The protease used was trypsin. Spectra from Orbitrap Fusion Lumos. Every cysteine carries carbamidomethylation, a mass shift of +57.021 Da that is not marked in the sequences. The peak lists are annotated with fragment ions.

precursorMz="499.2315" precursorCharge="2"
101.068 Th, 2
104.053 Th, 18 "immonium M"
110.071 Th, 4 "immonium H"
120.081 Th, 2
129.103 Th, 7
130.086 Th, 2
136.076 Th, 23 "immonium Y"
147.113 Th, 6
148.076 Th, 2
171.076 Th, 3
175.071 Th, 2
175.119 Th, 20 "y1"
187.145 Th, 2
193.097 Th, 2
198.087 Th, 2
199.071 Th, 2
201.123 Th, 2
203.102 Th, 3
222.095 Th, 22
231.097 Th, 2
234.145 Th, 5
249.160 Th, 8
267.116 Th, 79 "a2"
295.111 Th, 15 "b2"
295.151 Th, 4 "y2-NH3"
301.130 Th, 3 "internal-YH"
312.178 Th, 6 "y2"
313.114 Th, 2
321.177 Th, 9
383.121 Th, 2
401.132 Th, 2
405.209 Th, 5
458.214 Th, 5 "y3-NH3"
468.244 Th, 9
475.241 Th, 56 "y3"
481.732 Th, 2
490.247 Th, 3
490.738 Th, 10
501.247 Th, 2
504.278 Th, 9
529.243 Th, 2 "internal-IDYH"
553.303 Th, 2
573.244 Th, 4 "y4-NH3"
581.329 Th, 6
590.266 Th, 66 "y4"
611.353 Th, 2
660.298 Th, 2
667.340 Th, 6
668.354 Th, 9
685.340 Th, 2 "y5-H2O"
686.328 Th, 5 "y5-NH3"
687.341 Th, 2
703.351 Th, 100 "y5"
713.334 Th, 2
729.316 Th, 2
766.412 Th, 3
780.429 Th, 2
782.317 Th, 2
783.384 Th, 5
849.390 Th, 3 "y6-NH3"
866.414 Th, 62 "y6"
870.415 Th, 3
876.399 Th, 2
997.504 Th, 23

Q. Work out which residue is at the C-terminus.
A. Arginine, written R.

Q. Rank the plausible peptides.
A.
1. MYIDYHR: 99%